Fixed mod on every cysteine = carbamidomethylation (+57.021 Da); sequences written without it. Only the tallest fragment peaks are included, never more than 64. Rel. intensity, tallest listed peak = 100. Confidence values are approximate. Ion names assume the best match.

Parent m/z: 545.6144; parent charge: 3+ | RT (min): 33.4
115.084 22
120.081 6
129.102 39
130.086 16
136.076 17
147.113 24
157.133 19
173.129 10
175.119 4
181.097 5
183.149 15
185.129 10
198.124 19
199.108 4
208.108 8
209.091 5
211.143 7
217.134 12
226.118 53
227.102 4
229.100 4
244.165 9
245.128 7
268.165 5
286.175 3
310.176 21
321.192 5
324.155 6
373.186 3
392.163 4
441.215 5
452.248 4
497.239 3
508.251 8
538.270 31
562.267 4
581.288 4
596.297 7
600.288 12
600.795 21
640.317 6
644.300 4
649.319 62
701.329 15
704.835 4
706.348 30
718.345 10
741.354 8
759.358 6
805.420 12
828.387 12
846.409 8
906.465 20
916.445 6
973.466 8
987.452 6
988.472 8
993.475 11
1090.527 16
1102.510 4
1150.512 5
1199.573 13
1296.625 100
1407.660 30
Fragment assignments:
  147.113 y1 +K
  310.176 y2 +Y
  441.215 y3 +M
  538.270 y4 +P
  701.329 y5 +Y
  916.445 y7 +SK
  973.466 y8 +G
  1102.510 y9 +E
  1199.573 y10 +P
  600.288 y10^2
  1296.625 y11 +P
  211.143 b2 +LP
  129.102 y1-18
  130.086 y1-17
  1407.660 y12-17
  321.192 b3-18
  183.149 a2
  324.155 internal-PPE
  392.163 internal-YPM
  596.297 internal-PPEGSK
  136.076 Imm-Y
Peptide matches:
#1 LPQPPEGSKYPMYK - 0.99
Modifications: none
Matched intensity: 44%
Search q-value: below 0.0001
From protein: UBC core domain-containing protein (SMACR_03355, A0A8S8ZEU0)
Protein's organism: Sordaria macrospora
Observed mass: 1633.821 Da

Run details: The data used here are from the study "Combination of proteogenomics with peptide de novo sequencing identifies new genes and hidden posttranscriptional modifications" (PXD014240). The sample originates from Sordaria macrospora. Recorded for this sample: strain: R19027 (wild type); genotype: wild type; genome: PRJNA391581; material: mycelium; time: 7 days; medium: BMM liquid medium; method: trypsin digestion, pH 8. enzyme=trypsin.